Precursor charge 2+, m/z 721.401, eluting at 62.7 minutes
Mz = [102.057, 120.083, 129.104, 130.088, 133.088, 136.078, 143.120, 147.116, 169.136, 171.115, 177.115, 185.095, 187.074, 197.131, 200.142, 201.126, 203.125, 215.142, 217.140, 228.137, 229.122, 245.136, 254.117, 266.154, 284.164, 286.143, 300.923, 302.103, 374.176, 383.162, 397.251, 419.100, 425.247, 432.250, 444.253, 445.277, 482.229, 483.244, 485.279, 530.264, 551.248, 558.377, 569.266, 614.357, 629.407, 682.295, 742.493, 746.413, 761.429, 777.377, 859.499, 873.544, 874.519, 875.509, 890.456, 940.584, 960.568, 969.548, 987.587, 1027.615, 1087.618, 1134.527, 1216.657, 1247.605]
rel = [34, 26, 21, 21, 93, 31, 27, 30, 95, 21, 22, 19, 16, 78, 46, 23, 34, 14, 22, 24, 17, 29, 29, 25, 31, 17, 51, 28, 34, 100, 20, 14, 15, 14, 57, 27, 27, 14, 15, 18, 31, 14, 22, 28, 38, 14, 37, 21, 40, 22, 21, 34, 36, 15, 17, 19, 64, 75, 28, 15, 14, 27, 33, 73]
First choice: VN[Ammonia-loss]GEVSMIAIGAGLK
Certainty: 70%
Other possibilities: another sequence or form (30%)
Interpreted peaks: y1+ 147.12 | y7+ 629.41 | y8+ 742.49 | y10+ 960.57 | b3+ 254.12 | b4+ 383.16 | b5+ 482.23 | b6+ 569.27 | y1-H2O+ 129.10 | y1-NH3+ 130.09 | b6-H2O+ 551.25 | b7-H2O+ 682.30 | int GEV 286.14 | E immonium 102.06

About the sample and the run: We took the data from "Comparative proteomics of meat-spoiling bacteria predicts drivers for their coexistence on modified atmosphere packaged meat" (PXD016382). Experimental condition: material: bacterial cells; medium: meat simulation medium; time: exponential growth phase. The digesting enzyme was trypsin. Precursors were fragmented using HCD; instrument: Q Exactive HF-X.